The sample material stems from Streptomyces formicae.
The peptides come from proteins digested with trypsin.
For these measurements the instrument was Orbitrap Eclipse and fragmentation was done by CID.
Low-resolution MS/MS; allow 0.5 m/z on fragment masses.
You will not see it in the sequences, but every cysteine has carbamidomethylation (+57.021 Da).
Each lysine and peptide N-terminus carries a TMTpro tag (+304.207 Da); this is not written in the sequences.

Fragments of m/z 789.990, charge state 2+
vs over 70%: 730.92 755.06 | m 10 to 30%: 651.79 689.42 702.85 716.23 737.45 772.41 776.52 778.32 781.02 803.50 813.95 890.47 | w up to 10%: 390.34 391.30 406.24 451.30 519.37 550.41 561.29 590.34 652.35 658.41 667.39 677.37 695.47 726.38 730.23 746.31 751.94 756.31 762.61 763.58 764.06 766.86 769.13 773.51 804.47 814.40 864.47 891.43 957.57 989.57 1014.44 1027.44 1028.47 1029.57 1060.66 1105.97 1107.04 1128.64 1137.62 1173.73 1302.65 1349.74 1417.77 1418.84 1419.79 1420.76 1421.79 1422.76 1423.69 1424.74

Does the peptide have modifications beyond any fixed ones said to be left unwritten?
None to report.

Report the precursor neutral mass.
Using (m/z − 1.00728) × 2, the mass is 1577.965 Da.

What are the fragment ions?
406.24 b1, 451.30 y1, 519.37 b2, 550.41 y2, 590.34 b3, 689.42 b4, 776.52 y4, 781.02 parent-18^2, 803.50 b5, 804.47 b5+i, 890.47 y5, 891.43 y5+i, 989.57 y6, 1029.57 b7, 1060.66 y7, 1128.64 b8, 1173.73 y8

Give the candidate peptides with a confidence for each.
TLAVNPEVK (0.99)

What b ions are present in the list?
b1, b2, b3, b4, b5, b7 and b8.

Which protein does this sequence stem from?
N-acetylglutamate synthase (KY5_4485, A0A291QDG5), residues 86 to 94.

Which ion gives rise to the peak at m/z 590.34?
For m/z 590.34, the assignment is b3: the first 3 residues (TLA), charge 1+.

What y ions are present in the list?
y1, y2, y4, y5, y6, y7 and y8.